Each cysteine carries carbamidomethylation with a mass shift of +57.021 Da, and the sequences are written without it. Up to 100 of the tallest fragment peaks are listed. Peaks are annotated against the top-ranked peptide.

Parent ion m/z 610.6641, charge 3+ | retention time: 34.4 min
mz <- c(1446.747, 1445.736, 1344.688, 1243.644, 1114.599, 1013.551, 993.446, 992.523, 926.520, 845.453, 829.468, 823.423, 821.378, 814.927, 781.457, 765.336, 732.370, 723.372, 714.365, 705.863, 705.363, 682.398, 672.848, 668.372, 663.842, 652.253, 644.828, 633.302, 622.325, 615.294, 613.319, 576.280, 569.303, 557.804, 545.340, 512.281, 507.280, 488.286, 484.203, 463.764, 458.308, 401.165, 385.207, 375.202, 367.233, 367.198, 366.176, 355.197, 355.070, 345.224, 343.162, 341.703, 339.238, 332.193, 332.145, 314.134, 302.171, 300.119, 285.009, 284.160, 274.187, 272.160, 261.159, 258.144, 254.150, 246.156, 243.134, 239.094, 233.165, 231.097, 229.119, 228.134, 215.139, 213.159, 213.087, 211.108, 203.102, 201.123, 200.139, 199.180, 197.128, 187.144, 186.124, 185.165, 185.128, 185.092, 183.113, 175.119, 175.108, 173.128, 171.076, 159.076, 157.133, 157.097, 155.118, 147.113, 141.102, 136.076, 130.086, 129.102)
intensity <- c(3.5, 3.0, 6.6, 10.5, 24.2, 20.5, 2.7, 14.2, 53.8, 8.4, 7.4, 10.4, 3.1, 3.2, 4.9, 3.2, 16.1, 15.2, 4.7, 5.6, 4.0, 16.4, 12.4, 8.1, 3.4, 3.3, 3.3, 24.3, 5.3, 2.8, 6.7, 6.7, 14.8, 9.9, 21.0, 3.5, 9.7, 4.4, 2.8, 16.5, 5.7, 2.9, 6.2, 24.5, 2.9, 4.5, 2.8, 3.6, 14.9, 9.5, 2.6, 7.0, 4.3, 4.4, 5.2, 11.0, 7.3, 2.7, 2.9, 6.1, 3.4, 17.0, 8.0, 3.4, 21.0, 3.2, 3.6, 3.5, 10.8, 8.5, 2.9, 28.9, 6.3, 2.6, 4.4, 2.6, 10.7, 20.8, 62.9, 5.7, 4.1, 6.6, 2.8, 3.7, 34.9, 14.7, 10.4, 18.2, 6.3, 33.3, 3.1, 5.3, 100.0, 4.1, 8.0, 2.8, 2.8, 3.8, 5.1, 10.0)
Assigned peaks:
m/z 157.133: a2
m/z 926.520: y8
m/z 185.128: b2
m/z 173.128: internal-IS-28
m/z 1114.599: y10
m/z 545.340: y5
m/z 254.150: b3-18
m/z 201.123: internal-IS
m/z 1013.551: y9
m/z 175.119: y1
m/z 272.160: b3
m/z 463.764: y8^2
m/z 682.398: y6
m/z 723.372: y13^2
m/z 185.092: internal-SP
m/z 672.848: y12^2
m/z 314.134: internal-TTE-18
m/z 203.102: internal-TT
m/z 1243.644: y11
m/z 183.113: internal-IS-18
m/z 823.423: y15^2
m/z 557.804: y10^2
m/z 507.280: y9^2
m/z 345.224: y3
m/z 231.097: internal-TE
m/z 829.468: y7
m/z 302.171: internal-SLT
m/z 341.703: y6^2
m/z 613.319: y11-18^2
m/z 187.144: internal-LT-28
m/z 1344.688: y12
m/z 175.108: internal-TT-28
m/z 215.139: internal-LT
m/z 284.160: internal-SLT-18
m/z 458.308: y4
m/z 622.325: y11^2
m/z 332.145: internal-TTE
m/z 714.365: y13-18^2
m/z 213.087: internal-TE-18
m/z 157.097: internal-SP-28
m/z 197.128: internal-LT-18
m/z 1446.747: y13 M+1
m/z 274.187: y2
m/z 663.842: y12-18^2
m/z 1445.736: y13
m/z 367.233: b4-18
Shortlist:
1. AISLTTETSPFHSIAVR	0.99
Molecular formula: C81H132N22O26 | Theoretical neutral mass: 1828.9683 Da | Mass error: +1.2 ppm | Explained intensity: 61% | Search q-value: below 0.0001 | Source protein: N-acetylglucosamine repressor (nagC, B6EHL4) | Protein positions: 73-89 | Organism: Aliivibrio salmonicida | Observed mass: 1828.970 Da
Probable second peptide in the scan: NIFLVGPM(+15.99)GAGK (2+, m/z 610.33): y1 147.113, b2 228.134, y4 332.193, b3 375.202, b4 488.286, y6 576.280, y7 633.302, y8 732.370, y9 845.453, y10 992.523

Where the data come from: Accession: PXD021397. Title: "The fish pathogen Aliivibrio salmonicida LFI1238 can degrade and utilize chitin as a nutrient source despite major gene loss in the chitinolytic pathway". Sample source (organism): Aliivibrio salmonicida LFI1238. The sample: strain: LFI1238; medium: minimal medium with 1% beta-chitin as sole carbon source; time: mid-exponential phase. The protein sample was treated with trypsin for digestion. Note that the data were acquired on Q Exactive with HCD fragmentation.